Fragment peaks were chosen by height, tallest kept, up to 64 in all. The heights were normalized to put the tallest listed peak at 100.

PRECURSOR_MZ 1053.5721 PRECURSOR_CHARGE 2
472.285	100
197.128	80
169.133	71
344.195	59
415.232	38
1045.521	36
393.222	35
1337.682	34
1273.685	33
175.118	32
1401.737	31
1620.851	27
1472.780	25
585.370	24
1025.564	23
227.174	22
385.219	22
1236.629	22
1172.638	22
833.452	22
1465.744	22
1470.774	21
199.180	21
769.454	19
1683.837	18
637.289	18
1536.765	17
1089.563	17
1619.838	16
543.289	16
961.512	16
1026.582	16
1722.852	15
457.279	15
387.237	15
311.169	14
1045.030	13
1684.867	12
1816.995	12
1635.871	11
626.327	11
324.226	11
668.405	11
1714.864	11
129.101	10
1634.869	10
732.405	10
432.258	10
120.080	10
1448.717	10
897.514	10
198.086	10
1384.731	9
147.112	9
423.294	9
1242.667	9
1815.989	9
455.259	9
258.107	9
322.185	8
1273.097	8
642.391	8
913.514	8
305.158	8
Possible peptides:
#1 LLPVFAQTFQQTM[+15.9949]LPSIR [secure]
Modified residues: oxidation on M13; Formula: C97H156N24O26S; Intensity explained: 61%; Cleavages seen: 14 of 17; Source protein: E3 ubiquitin-protein ligase HECTD1 (HECTD1, Q9ULT8); Protein positions: 524-541; Precursor neutral mass: 2105.130 Da; Order taken from the database: P15-I17
Peak labels:
175.12,y1
472.29,y4
585.37,y5
732.41,y6
833.45,y7
961.51,y8
1089.56,y9
1236.63,y10
1337.68,y11
1465.74,y12
1536.77,y13
1683.84,y14
227.17,b2
324.23,b3
423.29,b4
769.45,b7
1273.69,b11
1634.87,b14
455.26,y4-17
668.41,y6-64
897.51,y8-64
1025.56,y9-64
1172.64,y10-64
1401.74,y12-64
1448.72,y12-17
1472.78,y13-64
1619.84,y14-64
1714.86,b15-17
199.18,a2
344.20,internal PVF
415.23,internal PVFA
457.28,internal LPVF
543.29,internal PVFAQ
120.08,F immonium
1620.85,y14-64 isotope
1635.87,b14 isotope

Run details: The sample was taken from Homo sapiens. The sample: clinical group: histologically normal; time: fetal; material: heart; extract: basic reversed-phase peptide fractionation; method: basic reversed-phase fractionation, LTQ Orbitrap Elite; fraction: 03. The proteins had been digested by trypsin. Ion dissociation was performed by HCD.